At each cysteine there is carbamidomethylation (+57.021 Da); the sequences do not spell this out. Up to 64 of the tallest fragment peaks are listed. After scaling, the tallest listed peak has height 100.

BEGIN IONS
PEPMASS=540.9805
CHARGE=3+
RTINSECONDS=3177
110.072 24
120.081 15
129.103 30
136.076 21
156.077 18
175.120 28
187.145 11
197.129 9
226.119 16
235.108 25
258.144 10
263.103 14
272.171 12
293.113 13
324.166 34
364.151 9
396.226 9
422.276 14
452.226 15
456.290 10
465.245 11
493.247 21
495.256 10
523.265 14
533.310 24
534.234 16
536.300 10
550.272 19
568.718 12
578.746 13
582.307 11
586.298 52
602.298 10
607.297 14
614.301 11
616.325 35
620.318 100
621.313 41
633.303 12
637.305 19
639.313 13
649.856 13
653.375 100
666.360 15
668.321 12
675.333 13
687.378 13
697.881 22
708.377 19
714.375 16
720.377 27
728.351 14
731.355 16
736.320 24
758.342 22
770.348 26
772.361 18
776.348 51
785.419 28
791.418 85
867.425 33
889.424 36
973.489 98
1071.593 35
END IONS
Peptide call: IIPPVKPQQPAGAPAH
Est. probability: 0.90
Chemical formula: C75H121N21O19 | Precursor mass error: +3.0 ppm | Intensity explained: 25% | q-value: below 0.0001 | Measured neutral mass: 1619.920 Da | Residues the ladder does not order: P3-K6, P7-Q9, G12-A13, P14-A15
Annotated peaks:
ion	m/z
y(7)	620.318
y(10)	973.489
y(3)	324.166
H immonium	110.072
y(14) 2+	697.881
y(1)	156.077
internal PAG	226.119
y(8)-NH3	731.355
y(5)	452.226
internal PPVK	422.276
y(6)	523.265
internal PAGAPA	465.245

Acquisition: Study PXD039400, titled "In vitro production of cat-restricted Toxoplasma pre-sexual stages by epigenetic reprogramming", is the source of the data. Organisms in this study: Homo sapiens and Toxoplasma gondii RH. The sample: strain: RH AP2XII-1 mAID / AP2XI-2 mAID; material: infected human foreskin fibroblast cells; genotype: AP2XII-1 and AP2XI-2 conditional double knockdown (auxin-inducible degron); treatment: indole-3-acetic acid (AP2 depletion); time: 48 h; medium: DMEM with 10% fetal bovine serum. The enzyme used for digestion was trypsin. These spectra were measured on Q Exactive HF.